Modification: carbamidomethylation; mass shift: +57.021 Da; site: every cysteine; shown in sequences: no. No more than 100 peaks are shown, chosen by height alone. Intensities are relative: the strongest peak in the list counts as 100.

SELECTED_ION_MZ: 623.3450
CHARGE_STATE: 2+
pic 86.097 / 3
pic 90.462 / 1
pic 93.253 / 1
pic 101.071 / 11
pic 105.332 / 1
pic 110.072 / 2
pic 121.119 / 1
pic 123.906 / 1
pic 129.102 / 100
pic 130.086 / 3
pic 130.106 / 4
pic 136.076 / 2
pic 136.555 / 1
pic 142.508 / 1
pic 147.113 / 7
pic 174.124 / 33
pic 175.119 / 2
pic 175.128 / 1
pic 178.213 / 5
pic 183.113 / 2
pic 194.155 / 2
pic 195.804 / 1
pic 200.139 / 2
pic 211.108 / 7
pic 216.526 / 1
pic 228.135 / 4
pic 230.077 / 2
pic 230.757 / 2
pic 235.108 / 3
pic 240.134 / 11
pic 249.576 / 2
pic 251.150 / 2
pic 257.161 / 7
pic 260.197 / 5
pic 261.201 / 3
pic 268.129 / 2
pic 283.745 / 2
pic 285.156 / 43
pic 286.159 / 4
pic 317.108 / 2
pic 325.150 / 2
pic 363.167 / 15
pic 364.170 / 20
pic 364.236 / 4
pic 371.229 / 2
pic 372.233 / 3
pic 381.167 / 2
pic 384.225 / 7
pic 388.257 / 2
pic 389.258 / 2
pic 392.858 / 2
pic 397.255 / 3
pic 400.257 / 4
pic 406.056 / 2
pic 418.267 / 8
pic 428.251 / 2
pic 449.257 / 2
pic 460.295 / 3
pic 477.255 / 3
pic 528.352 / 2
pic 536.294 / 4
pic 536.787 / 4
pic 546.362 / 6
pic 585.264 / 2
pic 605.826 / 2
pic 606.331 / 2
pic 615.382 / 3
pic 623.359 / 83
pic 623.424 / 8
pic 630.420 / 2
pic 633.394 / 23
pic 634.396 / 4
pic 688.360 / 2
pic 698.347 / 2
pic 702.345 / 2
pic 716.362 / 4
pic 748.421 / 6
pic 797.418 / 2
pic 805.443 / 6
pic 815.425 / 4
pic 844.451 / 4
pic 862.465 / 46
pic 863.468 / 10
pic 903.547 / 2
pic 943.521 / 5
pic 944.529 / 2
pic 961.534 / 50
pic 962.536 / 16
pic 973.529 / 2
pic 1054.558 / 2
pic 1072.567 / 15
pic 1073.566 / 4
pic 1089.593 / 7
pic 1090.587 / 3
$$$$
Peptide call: unknown

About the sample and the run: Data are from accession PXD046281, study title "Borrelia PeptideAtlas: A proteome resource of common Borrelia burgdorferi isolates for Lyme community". Organism of origin: Borreliella burgdorferi. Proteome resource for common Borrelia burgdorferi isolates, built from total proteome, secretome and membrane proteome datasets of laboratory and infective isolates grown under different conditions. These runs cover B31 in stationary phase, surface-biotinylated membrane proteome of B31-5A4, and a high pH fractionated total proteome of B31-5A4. Sample details: run type: fraction series; strain: B31-5A4; extract: total proteome, high pH reversed-phase fractionation; fraction: fraction 12.